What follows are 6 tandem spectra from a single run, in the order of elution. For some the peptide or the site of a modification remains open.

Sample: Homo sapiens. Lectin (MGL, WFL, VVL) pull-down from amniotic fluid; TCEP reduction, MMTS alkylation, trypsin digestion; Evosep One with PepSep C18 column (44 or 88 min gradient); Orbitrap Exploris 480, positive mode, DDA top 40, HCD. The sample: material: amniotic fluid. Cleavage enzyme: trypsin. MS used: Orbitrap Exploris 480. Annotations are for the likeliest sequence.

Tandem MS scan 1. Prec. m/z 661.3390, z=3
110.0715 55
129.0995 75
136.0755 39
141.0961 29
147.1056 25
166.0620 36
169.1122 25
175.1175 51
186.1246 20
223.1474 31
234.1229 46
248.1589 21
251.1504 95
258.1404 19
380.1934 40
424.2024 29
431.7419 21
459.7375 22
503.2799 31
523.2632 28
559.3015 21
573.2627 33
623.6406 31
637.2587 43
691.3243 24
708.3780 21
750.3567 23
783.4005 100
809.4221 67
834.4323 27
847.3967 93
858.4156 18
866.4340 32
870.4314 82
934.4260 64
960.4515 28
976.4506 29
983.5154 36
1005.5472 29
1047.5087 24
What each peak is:
175.1175 → y1 +R
637.2587 → y5
750.3567 → y6 +L
847.3967 → y7 +P
424.2024 → y7^2
934.4260 → y8 +S
1047.5087 → y9 +L
866.4340 → y14^2
623.6406 → y15^3 +H
251.1504 → b2 +LH
380.1934 → b3 +E
573.2627 → y5-CH4SO
783.4005 → y7-CH4SO
870.4314 → y8-CH4SO
983.5154 → y9-CH4SO
834.4323 → y14-CH4SO^2
459.7375 → b7-NH3^2
559.3015 → b9-H2O^2
110.0715 → immonium H
Plausible peptides:
* LHELQEK[+57.0215]LSPLGEEM[+15.9949]R	possible, 60%
* LHELQE[+57.0215]KLSPLGEEM[+15.9949]R	unlikely, 15%
* other	unlikely, 25%
The doubt is over which residue is modified.
Precursor neutral mass: 1980.995 Da

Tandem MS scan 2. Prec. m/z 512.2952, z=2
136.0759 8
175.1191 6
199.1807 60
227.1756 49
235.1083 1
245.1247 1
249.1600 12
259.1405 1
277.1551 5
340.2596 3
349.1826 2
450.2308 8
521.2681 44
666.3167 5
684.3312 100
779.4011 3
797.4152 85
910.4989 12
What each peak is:
684.3312 → y5
797.4152 → y6 +L
910.4989 → y7 +I
227.1756 → b2 +LI
340.2596 → b3 +L
666.3167 → y5-H2O
779.4011 → y6-H2O
199.1807 → a2
Plausible peptides:
* LILE[+14.0157]HQEK	unlikely, 20%
* LILEHQE[+14.0157]K	unlikely, 20%
* other	possible, 60%
The doubt is over which residue is modified.
Precursor neutral mass: 1022.576 Da

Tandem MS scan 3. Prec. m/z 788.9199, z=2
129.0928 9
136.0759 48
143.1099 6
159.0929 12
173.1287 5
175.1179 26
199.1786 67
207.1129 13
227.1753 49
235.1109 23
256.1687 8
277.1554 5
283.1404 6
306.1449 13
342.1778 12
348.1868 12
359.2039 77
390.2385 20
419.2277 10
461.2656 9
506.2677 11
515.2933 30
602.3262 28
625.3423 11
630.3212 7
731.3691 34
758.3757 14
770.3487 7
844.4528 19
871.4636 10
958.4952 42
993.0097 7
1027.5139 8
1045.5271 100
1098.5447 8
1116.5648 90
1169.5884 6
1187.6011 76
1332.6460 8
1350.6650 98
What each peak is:
175.1179 → y1 +R
359.2039 → y3 +PS
515.2933 → y5 +GV
630.3212 → y6 +S[+27.9949]
758.3757 → y7 +Q
871.4636 → y8 +L
958.4952 → y9 +S
1045.5271 → y10 +S
1116.5648 → y11 +A
1187.6011 → y12 +A
1350.6650 → y13 +Y
227.1753 → b2 +LI
390.2385 → b3 +Y
342.1778 → y3-NH3
1027.5139 → y10-H2O
1098.5447 → y11-H2O
1169.5884 → y12-H2O
1332.6460 → y13-H2O
199.1786 → a2
277.1554 → int(IY)
306.1449 → int(YAA)
419.2277 → int(IYAA)
136.0759 → immonium Y
Plausible peptides:
* LIYAASSLQS[+27.9949]GVPSR	likely, 80%
* other	unlikely, 20%
Precursor neutral mass: 1575.825 Da

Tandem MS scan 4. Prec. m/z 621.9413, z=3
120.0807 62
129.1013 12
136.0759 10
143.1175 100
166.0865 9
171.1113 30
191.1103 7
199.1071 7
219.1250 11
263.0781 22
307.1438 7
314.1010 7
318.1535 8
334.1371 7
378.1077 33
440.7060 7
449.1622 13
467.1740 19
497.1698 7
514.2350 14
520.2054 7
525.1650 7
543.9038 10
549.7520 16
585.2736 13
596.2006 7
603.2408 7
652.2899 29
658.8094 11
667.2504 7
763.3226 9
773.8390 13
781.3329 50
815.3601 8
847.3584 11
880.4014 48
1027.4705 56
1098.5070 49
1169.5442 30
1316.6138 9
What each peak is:
307.1438 → y2 +C[+57.0215]K
467.1740 → y3 +C[+57.0215]
652.2899 → y4 +K[+57.0215]
781.3329 → y5 +E
880.4014 → y6 +V
440.7060 → y6^2
1027.4705 → y7 +F
514.2350 → y7^2
1098.5070 → y8 +A
549.7520 → y8^2
1169.5442 → y9 +A
585.2736 → y9^2
1316.6138 → y10 +F
658.8094 → y10^2
773.8390 → y12^2 +DD
847.3584 → y13^2 +M[+15.9949]
171.1113 → b2 +AV
129.1013 → y1-H2O
449.1622 → y3-H2O
763.3226 → y5-H2O
815.3601 → y13-CH4SO^2
143.1175 → a2
334.1371 → int(DFA)
525.1650 → int(M[+15.9949]DDF)
120.0807 → immonium F
Plausible peptides:
* AVM[+15.9949]DDFAAFVEK[+57.0215]C[+57.0215]C[+57.0215]K	likely, 75%
* other	unlikely, 25%
Precursor neutral mass: 1862.802 Da

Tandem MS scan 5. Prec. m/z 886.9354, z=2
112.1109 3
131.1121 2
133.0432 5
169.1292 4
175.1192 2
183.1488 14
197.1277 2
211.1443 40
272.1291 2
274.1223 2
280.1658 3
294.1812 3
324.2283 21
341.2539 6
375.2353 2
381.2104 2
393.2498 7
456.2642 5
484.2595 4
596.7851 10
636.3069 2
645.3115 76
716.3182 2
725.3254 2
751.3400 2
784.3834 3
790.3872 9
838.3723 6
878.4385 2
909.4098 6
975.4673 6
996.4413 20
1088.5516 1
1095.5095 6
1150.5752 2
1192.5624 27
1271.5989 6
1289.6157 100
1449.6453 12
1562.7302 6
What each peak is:
175.1192 → y1 +R
375.2353 → y3 +VT
751.3400 → y6 +C[+57.0215]SE
838.3723 → y7 +S
909.4098 → y8 +A
996.4413 → y9 +S
1095.5095 → y10 +V
1192.5624 → y11 +P
596.7851 → y11^2
1289.6157 → y12 +P
645.3115 → y12^2
1449.6453 → y13 +C[+57.0215]
725.3254 → y13^2
1562.7302 → y14 +L
211.1443 → b2 +[+26.0157]-LA
324.2283 → b3 +L
484.2595 → b4 +C[+57.0215]
1271.5989 → y12-H2O
636.3069 → y12-H2O^2
716.3182 → y13-H2O^2
112.1109 → a1
183.1488 → a2
456.2642 → a4
197.1277 → int(PV)
274.1223 → int(LC[+57.0215])
294.1812 → int(PPV)
381.2104 → int(PPVS)
133.0432 → immonium C(cam)
Plausible peptides:
* [+26.0157]-LALC[+57.0215]PPVSASC[+57.0215]SEVTR	likely, 80%
* other	unlikely, 20%
Precursor neutral mass: 1771.856 Da

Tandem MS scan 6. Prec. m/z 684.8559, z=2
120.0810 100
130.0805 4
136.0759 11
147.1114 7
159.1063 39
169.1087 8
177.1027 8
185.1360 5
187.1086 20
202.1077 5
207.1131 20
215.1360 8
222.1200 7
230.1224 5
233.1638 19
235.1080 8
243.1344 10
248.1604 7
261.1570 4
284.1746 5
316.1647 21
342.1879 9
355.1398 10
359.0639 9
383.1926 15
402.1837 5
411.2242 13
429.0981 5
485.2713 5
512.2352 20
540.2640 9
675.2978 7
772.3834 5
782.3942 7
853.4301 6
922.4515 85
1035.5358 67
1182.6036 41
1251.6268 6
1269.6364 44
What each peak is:
147.1114 → y1 +K
248.1604 → y2 +T
411.2242 → y3 +Y
540.2640 → y4 +E
782.3942 → y6 +LE
853.4301 → y7 +A
922.4515 → y8 +S[-18.0106]
1035.5358 → y9 +L
1182.6036 → y10 +F
1269.6364 → y11 +S
187.1086 → b2 +VS
1251.6268 → y11-H2O
316.1647 → b3-H2O
207.1131 → int(SF-CO)
235.1080 → int(SF)
243.1344 → int(LE)
383.1926 → int(S[-18.0106]ALE)
120.0810 → immonium F
136.0759 → immonium Y
Plausible peptides:
* VSFLS[-18.0106]ALEEYTK	probable, 90%
Theoretical neutral mass: 1367.6973 Da; Precursor error: -0.0 ppm; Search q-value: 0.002; Protein match: Apolipoprotein A-I (APOA1, P02647); Precursor neutral mass: 1367.697 Da